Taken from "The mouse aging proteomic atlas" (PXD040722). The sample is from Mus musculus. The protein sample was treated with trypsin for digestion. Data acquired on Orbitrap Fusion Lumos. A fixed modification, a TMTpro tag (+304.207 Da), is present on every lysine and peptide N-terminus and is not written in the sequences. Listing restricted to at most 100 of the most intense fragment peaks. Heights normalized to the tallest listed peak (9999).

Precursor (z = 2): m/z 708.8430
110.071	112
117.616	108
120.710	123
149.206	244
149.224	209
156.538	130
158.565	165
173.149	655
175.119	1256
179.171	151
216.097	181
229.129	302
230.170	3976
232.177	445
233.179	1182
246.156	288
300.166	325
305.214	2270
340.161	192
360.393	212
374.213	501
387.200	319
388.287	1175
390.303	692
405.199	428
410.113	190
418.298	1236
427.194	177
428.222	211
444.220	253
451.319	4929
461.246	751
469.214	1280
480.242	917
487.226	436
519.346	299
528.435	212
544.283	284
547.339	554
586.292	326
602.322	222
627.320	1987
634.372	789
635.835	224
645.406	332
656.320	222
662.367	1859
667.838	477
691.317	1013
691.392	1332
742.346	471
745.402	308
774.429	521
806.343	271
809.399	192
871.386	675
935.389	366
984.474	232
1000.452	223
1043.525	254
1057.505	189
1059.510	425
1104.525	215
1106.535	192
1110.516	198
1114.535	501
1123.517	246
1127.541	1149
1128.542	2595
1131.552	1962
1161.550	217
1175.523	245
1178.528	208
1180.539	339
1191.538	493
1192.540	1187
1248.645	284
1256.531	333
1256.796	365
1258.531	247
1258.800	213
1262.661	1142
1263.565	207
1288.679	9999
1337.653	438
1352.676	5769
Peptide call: IEDM(ox)M(ox)SQAR
Match probability: 90%
Chemical formula: C50[13C]7H98N14[15N]2O21S2; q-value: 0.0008; Protein match: Huntingtin-interacting protein 1-related protein (Hip1r, Q9JKY5); Precursor neutral mass: 1415.671 Da; Order not shown by the fragments: none
Assignments:
175.119	y1
229.129	y2-NH3
246.156	y2
305.214	whole tag
374.213	y3
390.303	a1
418.298	b1
444.220	y4-NH3
461.246	y4
519.346	a2
544.283	y5-CH4SO
547.339	b2
634.372	a3
662.367	b3
691.317	y6-CH4SO
745.402	b4-CH4SO
806.343	y7-CH4SO
809.399	b4
935.389	y8-CH4SO